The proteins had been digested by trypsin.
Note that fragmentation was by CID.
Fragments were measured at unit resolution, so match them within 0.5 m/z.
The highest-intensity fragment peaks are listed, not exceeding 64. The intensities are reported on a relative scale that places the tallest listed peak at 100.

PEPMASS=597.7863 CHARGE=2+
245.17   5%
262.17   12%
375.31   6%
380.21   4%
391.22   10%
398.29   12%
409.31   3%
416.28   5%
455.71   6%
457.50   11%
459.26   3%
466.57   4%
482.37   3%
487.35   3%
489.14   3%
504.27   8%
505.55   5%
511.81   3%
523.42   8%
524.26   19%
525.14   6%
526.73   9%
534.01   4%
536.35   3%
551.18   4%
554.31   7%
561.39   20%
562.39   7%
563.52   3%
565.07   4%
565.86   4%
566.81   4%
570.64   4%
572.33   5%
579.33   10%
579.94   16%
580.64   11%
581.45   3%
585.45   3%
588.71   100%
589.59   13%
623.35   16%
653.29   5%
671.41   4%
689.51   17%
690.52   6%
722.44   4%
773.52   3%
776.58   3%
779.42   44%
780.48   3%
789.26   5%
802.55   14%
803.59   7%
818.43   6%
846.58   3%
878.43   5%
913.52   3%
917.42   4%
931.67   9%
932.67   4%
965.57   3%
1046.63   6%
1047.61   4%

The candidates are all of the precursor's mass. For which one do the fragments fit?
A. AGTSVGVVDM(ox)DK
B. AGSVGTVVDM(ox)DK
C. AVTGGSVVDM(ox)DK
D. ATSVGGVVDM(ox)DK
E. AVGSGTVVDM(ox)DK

Result: A, AGTSVGVVDM(ox)DK.

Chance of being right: 0.99
Assignments: parent-H2O++ = 588.71, y7 = 779.42, y4 = 524.26, y5 = 623.35, b5-H2O = 398.29, y2 = 262.17, y3-H2O = 391.22, b7-H2O = 554.31, y4 13C = 525.14, b7 = 572.33, y8 = 878.43, y2-NH3 = 245.17, b5 = 416.28, y6 = 722.44, b8 = 671.41, y3 = 409.31, y7 13C = 780.48, y9 = 965.57